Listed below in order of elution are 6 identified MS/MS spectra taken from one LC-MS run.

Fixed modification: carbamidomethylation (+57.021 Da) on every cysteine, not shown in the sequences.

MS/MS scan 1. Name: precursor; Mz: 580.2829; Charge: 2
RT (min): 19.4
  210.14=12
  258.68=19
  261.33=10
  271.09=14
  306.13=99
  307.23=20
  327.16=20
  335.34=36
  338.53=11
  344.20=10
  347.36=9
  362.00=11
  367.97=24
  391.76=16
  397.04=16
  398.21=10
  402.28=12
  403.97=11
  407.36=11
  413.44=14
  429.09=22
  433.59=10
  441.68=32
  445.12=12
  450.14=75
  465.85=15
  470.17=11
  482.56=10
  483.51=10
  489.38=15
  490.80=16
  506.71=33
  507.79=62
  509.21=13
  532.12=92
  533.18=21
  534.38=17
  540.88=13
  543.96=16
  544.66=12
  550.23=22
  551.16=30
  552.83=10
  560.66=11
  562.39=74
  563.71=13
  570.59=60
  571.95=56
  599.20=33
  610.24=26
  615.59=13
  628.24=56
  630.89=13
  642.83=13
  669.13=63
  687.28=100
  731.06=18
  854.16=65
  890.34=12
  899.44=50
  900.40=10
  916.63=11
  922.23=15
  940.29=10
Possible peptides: {"FLTEHPEMR": "99%"}
Calculated monoisotopic mass: 1158.5492 Da; Precursor mass error: +1.8 ppm; Intensity explained: 39%
Annotation:
  210.14=12 (unknown)
  258.68=19 (unknown)
  261.33=10 (unknown)
  271.09=14 (unknown)
  306.13=99 (y2)
  307.23=20 (unknown)
  327.16=20 (unknown)
  335.34=36 (y5++)
  338.53=11 (unknown)
  344.20=10 (b3-H2O)
  347.36=9 (unknown)
  362.00=11 (b3)
  367.97=24 (unknown)
  391.76=16 (unknown)
  397.04=16 (unknown)
  398.21=10 (unknown)
  402.28=12 (unknown)
  403.97=11 (unknown)
  407.36=11 (unknown)
  413.44=14 (unknown)
  429.09=22 (unknown)
  433.59=10 (unknown)
  441.68=32 (unknown)
  445.12=12 (unknown)
  450.14=75 (y7++)
  465.85=15 (unknown)
  470.17=11 (unknown)
  482.56=10 (unknown)
  483.51=10 (unknown)
  489.38=15 (unknown)
  490.80=16 (unknown)
  506.71=33 (y8++)
  507.79=62 (unknown)
  509.21=13 (unknown)
  532.12=92 (y4)
  533.18=21 (y4 iso1)
  534.38=17 (unknown)
  540.88=13 (unknown)
  543.96=16 (unknown)
  544.66=12 (unknown)
  550.23=22 (unknown)
  551.16=30 (unknown)
  552.83=10 (unknown)
  560.66=11 (unknown)
  562.39=74 (unknown)
  563.71=13 (unknown)
  570.59=60 (unknown)
  571.95=56 (unknown)
  599.20=33 (unknown)
  610.24=26 (b5-H2O)
  615.59=13 (unknown)
  628.24=56 (b5)
  630.89=13 (unknown)
  642.83=13 (unknown)
  669.13=63 (y5)
  687.28=100 (unknown)
  731.06=18 (unknown)
  854.16=65 (b7)
  890.34=12 (unknown)
  899.44=50 (y7)
  900.40=10 (y7 iso1)
  916.63=11 (unknown)
  922.23=15 (unknown)
  940.29=10 (unknown)

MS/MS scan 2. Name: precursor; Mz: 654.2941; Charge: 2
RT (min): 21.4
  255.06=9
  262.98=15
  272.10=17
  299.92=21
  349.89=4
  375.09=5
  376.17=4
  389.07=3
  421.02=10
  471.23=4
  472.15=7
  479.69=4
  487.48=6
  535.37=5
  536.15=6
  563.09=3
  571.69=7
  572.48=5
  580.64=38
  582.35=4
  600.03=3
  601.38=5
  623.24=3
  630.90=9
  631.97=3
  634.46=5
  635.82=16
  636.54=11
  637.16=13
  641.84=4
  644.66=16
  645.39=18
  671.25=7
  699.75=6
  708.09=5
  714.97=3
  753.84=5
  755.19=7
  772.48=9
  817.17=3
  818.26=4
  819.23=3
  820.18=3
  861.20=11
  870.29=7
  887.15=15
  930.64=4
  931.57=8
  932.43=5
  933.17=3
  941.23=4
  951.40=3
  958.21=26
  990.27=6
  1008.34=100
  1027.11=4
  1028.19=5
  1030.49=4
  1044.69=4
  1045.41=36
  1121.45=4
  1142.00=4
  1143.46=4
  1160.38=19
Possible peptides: {"WLGDKATDASDE": "99%"}
Calculated monoisotopic mass: 1306.5677 Da; Precursor mass error: +4.5 ppm; Intensity explained: 59%
Annotation:
  255.06=9 (unknown)
  262.98=15 (y2)
  272.10=17 (a2)
  299.92=21 (b2)
  349.89=4 (y3)
  375.09=5 (unknown)
  376.17=4 (unknown)
  389.07=3 (unknown)
  421.02=10 (y4)
  471.23=4 (unknown)
  472.15=7 (b4)
  479.69=4 (unknown)
  487.48=6 (unknown)
  535.37=5 (unknown)
  536.15=6 (y5)
  563.09=3 (unknown)
  571.69=7 (unknown)
  572.48=5 (unknown)
  580.64=38 (b11++)
  582.35=4 (b5-H2O)
  600.03=3 (unknown)
  601.38=5 (unknown)
  623.24=3 (unknown)
  630.90=9 (unknown)
  631.97=3 (unknown)
  634.46=5 (unknown)
  635.82=16 (unknown)
  636.54=11 (unknown)
  637.16=13 (y6)
  641.84=4 (unknown)
  644.66=16 (unknown)
  645.39=18 (precursor-H2O++)
  671.25=7 (b6)
  699.75=6 (unknown)
  708.09=5 (y7)
  714.97=3 (unknown)
  753.84=5 (unknown)
  755.19=7 (b7-NH3)
  772.48=9 (b7)
  817.17=3 (unknown)
  818.26=4 (y8-H2O)
  819.23=3 (unknown)
  820.18=3 (unknown)
  861.20=11 (unknown)
  870.29=7 (b8-NH3)
  887.15=15 (unknown)
  930.64=4 (unknown)
  931.57=8 (unknown)
  932.43=5 (unknown)
  933.17=3 (unknown)
  941.23=4 (unknown)
  951.40=3 (y9)
  958.21=26 (unknown)
  990.27=6 (y10-H2O)
  1008.34=100 (y10)
  1027.11=4 (unknown)
  1028.19=5 (unknown)
  1030.49=4 (unknown)
  1044.69=4 (unknown)
  1045.41=36 (b10)
  1121.45=4 (y11)
  1142.00=4 (unknown)
  1143.46=4 (b11-NH3)
  1160.38=19 (b11)

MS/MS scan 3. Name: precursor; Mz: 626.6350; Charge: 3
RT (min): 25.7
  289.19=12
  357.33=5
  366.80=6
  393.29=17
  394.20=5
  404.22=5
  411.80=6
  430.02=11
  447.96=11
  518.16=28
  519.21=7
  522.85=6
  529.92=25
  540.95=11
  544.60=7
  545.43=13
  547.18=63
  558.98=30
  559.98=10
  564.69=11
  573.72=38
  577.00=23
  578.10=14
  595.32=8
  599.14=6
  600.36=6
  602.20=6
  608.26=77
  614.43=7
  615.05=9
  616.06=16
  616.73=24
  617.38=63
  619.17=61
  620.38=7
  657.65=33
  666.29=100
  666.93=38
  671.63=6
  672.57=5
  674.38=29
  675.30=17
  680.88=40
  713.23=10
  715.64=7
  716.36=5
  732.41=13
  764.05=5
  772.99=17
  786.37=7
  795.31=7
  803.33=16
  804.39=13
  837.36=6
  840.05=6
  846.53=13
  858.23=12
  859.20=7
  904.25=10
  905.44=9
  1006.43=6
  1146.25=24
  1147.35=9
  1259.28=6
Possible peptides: {"ADFNVPMKDGAITNDNR": "99%"}
Calculated monoisotopic mass: 1876.8738 Da; Precursor mass error: +5.0 ppm; Intensity explained: 41%
Annotation:
  289.19=12 (y2)
  357.33=5 (unknown)
  366.80=6 (y6++)
  393.29=17 (unknown)
  394.20=5 (unknown)
  404.22=5 (y3)
  411.80=6 (unknown)
  430.02=11 (b4-H2O)
  447.96=11 (unknown)
  518.16=28 (y4)
  519.21=7 (unknown)
  522.85=6 (unknown)
  529.92=25 (unknown)
  540.95=11 (unknown)
  544.60=7 (unknown)
  545.43=13 (unknown)
  547.18=63 (b5)
  558.98=30 (unknown)
  559.98=10 (unknown)
  564.69=11 (b11-H2O++ or y15+++)
  573.72=38 (b11++)
  577.00=23 (unknown)
  578.10=14 (unknown)
  595.32=8 (unknown)
  599.14=6 (unknown)
  600.36=6 (unknown)
  602.20=6 (y5-NH3)
  608.26=77 (unknown)
  614.43=7 (unknown)
  615.05=9 (unknown)
  616.06=16 (unknown)
  616.73=24 (unknown)
  617.38=63 (unknown)
  619.17=61 (y5)
  620.38=7 (unknown)
  657.65=33 (unknown)
  666.29=100 (y12++)
  666.93=38 (unknown)
  671.63=6 (unknown)
  672.57=5 (unknown)
  674.38=29 (unknown)
  675.30=17 (unknown)
  680.88=40 (b13++)
  713.23=10 (unknown)
  715.64=7 (unknown)
  716.36=5 (unknown)
  732.41=13 (y6)
  764.05=5 (unknown)
  772.99=17 (y14++)
  786.37=7 (unknown)
  795.31=7 (b15++)
  803.33=16 (y7)
  804.39=13 (unknown)
  837.36=6 (y15-H2O++)
  840.05=6 (unknown)
  846.53=13 (y15++)
  858.23=12 (unknown)
  859.20=7 (unknown)
  904.25=10 (y16++)
  905.44=9 (unknown)
  1006.43=6 (unknown)
  1146.25=24 (unknown)
  1147.35=9 (unknown)
  1259.28=6 (unknown)

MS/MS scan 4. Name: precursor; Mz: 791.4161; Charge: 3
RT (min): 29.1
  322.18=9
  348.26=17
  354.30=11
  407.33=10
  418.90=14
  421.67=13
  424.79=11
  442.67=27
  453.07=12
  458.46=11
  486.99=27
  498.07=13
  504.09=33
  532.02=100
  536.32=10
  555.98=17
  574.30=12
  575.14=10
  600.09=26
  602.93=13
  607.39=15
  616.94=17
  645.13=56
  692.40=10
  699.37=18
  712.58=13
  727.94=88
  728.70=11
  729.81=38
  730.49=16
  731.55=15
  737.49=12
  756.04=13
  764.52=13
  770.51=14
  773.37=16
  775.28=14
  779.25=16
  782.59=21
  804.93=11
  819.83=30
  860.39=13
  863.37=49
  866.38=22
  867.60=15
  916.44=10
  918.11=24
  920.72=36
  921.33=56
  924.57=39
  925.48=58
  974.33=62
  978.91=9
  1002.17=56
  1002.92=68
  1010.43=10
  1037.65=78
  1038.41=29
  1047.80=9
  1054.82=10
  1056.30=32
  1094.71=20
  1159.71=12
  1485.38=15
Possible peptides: {"LAIAYDSALPQNEVPEQTEKR": "90%"}
Calculated monoisotopic mass: 2371.2020 Da; Precursor mass error: +10.3 ppm; Intensity explained: 23%
Annotation:
  322.18=9 (unknown)
  348.26=17 (unknown)
  354.30=11 (unknown)
  407.33=10 (unknown)
  418.90=14 (unknown)
  421.67=13 (unknown)
  424.79=11 (unknown)
  442.67=27 (unknown)
  453.07=12 (unknown)
  458.46=11 (unknown)
  486.99=27 (unknown)
  498.07=13 (unknown)
  504.09=33 (unknown)
  532.02=100 (unknown)
  536.32=10 (unknown)
  555.98=17 (unknown)
  574.30=12 (unknown)
  575.14=10 (unknown)
  600.09=26 (unknown)
  602.93=13 (unknown)
  607.39=15 (unknown)
  616.94=17 (unknown)
  645.13=56 (unknown)
  692.40=10 (unknown)
  699.37=18 (unknown)
  712.58=13 (unknown)
  727.94=88 (y12++)
  728.70=11 (unknown)
  729.81=38 (unknown)
  730.49=16 (unknown)
  731.55=15 (unknown)
  737.49=12 (unknown)
  756.04=13 (unknown)
  764.52=13 (unknown)
  770.51=14 (unknown)
  773.37=16 (y6-NH3)
  775.28=14 (unknown)
  779.25=16 (unknown)
  782.59=21 (unknown)
  804.93=11 (unknown)
  819.83=30 (y14++)
  860.39=13 (unknown)
  863.37=49 (y15++)
  866.38=22 (unknown)
  867.60=15 (unknown)
  916.44=10 (unknown)
  918.11=24 (unknown)
  920.72=36 (b17++)
  921.33=56 (y16++)
  924.57=39 (unknown)
  925.48=58 (unknown)
  974.33=62 (unknown)
  978.91=9 (unknown)
  1002.17=56 (unknown)
  1002.92=68 (y17++)
  1010.43=10 (unknown)
  1037.65=78 (unknown)
  1038.41=29 (unknown)
  1047.80=9 (unknown)
  1054.82=10 (unknown)
  1056.30=32 (unknown)
  1094.71=20 (y19++)
  1159.71=12 (unknown)
  1485.38=15 (unknown)

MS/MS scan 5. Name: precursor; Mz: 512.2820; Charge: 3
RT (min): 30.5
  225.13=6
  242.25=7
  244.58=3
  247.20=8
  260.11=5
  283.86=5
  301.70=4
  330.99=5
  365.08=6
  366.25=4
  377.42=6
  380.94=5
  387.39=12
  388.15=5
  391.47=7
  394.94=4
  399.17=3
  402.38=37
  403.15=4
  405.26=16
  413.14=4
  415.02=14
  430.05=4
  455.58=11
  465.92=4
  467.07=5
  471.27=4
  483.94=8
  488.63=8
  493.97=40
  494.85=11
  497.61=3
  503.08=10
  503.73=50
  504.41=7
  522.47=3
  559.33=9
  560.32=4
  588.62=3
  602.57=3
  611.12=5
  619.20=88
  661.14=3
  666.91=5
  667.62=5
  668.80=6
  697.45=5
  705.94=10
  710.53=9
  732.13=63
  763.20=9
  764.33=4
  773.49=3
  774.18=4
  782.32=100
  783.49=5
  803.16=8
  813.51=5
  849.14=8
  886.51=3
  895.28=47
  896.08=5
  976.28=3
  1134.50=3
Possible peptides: {"VVHPLDAPFEVSPK": "99%"}
Calculated monoisotopic mass: 1533.8191 Da; Precursor mass error: +3.3 ppm; Intensity explained: 23%
Annotation:
  225.13=6 (unknown)
  242.25=7 (unknown)
  244.58=3 (unknown)
  247.20=8 (unknown)
  260.11=5 (unknown)
  283.86=5 (unknown)
  301.70=4 (unknown)
  330.99=5 (unknown)
  365.08=6 (unknown)
  366.25=4 (unknown)
  377.42=6 (unknown)
  380.94=5 (unknown)
  387.39=12 (unknown)
  388.15=5 (unknown)
  391.47=7 (unknown)
  394.94=4 (unknown)
  399.17=3 (unknown)
  402.38=37 (y7++)
  403.15=4 (unknown)
  405.26=16 (unknown)
  413.14=4 (unknown)
  415.02=14 (b8++ or b4-H2O)
  430.05=4 (y4)
  455.58=11 (unknown)
  465.92=4 (unknown)
  467.07=5 (unknown)
  471.27=4 (unknown)
  483.94=8 (unknown)
  488.63=8 (b9++)
  493.97=40 (unknown)
  494.85=11 (unknown)
  497.61=3 (unknown)
  503.08=10 (unknown)
  503.73=50 (unknown)
  504.41=7 (unknown)
  522.47=3 (unknown)
  559.33=9 (y5)
  560.32=4 (y5 iso1)
  588.62=3 (unknown)
  602.57=3 (b11++)
  611.12=5 (unknown)
  619.20=88 (unknown)
  661.14=3 (b6)
  666.91=5 (unknown)
  667.62=5 (unknown)
  668.80=6 (y12++)
  697.45=5 (unknown)
  705.94=10 (y6)
  710.53=9 (unknown)
  732.13=63 (b7)
  763.20=9 (unknown)
  764.33=4 (unknown)
  773.49=3 (unknown)
  774.18=4 (unknown)
  782.32=100 (unknown)
  783.49=5 (unknown)
  803.16=8 (y7)
  813.51=5 (unknown)
  849.14=8 (unknown)
  886.51=3 (unknown)
  895.28=47 (unknown)
  896.08=5 (unknown)
  976.28=3 (b9)
  1134.50=3 (unknown)

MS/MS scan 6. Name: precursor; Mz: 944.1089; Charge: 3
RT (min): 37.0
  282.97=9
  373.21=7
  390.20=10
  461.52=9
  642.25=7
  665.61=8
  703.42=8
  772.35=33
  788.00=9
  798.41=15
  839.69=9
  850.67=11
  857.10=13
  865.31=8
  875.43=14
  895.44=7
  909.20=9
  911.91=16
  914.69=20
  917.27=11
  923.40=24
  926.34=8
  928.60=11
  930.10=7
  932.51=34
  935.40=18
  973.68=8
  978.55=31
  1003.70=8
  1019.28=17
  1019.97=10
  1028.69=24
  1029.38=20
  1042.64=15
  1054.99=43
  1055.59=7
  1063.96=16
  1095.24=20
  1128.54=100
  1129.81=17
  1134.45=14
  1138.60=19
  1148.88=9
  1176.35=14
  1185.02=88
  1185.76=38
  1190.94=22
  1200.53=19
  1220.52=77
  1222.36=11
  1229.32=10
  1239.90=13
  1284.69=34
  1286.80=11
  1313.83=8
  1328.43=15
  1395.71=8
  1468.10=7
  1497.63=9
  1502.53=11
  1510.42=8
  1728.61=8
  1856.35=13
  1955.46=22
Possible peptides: {"NLGM(ox)PLPENQEEETEEVTAEIAQSR": "90%"}
Calculated monoisotopic mass: 2829.2974 Da; Precursor mass error: +2.6 ppm; Intensity explained: 30%
Annotation:
  282.97=9 (unknown)
  373.21=7 (y3-NH3)
  390.20=10 (y3)
  461.52=9 (unknown)
  642.25=7 (b6)
  665.61=8 (unknown)
  703.42=8 (y6)
  772.35=33 (unknown)
  788.00=9 (unknown)
  798.41=15 (unknown)
  839.69=9 (unknown)
  850.67=11 (unknown)
  857.10=13 (unknown)
  865.31=8 (unknown)
  875.43=14 (y8)
  895.44=7 (unknown)
  909.20=9 (unknown)
  911.91=16 (unknown)
  914.69=20 (unknown)
  917.27=11 (unknown)
  923.40=24 (unknown)
  926.34=8 (unknown)
  928.60=11 (unknown)
  930.10=7 (unknown)
  932.51=34 (unknown)
  935.40=18 (unknown)
  973.68=8 (unknown)
  978.55=31 (b17++)
  1003.70=8 (unknown)
  1019.28=17 (unknown)
  1019.97=10 (b18-H2O++)
  1028.69=24 (unknown)
  1029.38=20 (b18++)
  1042.64=15 (unknown)
  1054.99=43 (unknown)
  1055.59=7 (b19-H2O++)
  1063.96=16 (unknown)
  1095.24=20 (y19++)
  1128.54=100 (b20++)
  1129.81=17 (unknown)
  1134.45=14 (unknown)
  1138.60=19 (unknown)
  1148.88=9 (unknown)
  1176.35=14 (unknown)
  1185.02=88 (unknown)
  1185.76=38 (b21++)
  1190.94=22 (unknown)
  1200.53=19 (y21++)
  1220.52=77 (unknown)
  1222.36=11 (unknown)
  1229.32=10 (unknown)
  1239.90=13 (unknown)
  1284.69=34 (b23++)
  1286.80=11 (unknown)
  1313.83=8 (unknown)
  1328.43=15 (b24++)
  1395.71=8 (unknown)
  1468.10=7 (unknown)
  1497.63=9 (b13)
  1502.53=11 (unknown)
  1510.42=8 (unknown)
  1728.61=8 (unknown)
  1856.35=13 (unknown)
  1955.46=22 (unknown)

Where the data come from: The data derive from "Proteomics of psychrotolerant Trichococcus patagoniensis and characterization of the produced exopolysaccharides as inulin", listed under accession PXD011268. The sample was obtained from Trichococcus patagoniensis. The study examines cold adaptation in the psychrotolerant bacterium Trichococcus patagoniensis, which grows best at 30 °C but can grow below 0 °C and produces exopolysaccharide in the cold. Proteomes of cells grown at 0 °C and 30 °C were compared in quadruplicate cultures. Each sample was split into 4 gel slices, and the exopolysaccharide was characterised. The sample: strain: DSM 18806T; material: cells; treatment: growth at 30 °C; extract: French press lysate, in-gel tryptic digest; fraction: gel slice b. Protein digestion was performed with trypsin. Instrument and fragmentation method: LTQ Orbitrap, CID. Fragment masses are of low resolution, good to about 0.5 m/z.